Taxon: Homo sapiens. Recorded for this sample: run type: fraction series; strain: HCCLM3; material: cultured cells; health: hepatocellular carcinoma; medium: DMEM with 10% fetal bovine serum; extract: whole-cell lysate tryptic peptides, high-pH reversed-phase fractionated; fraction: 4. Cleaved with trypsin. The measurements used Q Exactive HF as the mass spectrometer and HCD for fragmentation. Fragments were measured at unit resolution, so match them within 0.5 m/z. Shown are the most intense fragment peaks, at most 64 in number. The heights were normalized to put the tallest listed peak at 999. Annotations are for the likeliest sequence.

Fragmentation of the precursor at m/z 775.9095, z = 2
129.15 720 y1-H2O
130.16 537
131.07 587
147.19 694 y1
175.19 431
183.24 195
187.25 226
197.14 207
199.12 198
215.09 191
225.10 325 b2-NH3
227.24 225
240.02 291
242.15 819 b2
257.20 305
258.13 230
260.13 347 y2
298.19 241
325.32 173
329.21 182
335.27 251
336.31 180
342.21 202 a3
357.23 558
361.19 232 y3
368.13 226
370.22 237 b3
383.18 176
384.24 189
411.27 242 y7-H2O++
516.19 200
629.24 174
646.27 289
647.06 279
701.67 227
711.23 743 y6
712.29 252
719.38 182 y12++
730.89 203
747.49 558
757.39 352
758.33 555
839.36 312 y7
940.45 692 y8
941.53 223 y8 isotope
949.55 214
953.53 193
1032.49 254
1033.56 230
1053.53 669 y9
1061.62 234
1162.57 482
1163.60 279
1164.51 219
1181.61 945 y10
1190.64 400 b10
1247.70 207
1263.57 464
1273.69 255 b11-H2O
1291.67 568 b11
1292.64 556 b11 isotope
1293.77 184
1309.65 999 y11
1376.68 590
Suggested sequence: LQQQLTQAQETLK with a sodium ion in place of a proton (+21.982 Da) (unlocalised)
Assignment confidence: 90%
Protein: Transducin beta-like protein 2 (TBL2, Q9Y4P3)
Location: 428-440
Measured neutral mass: 1549.804 Da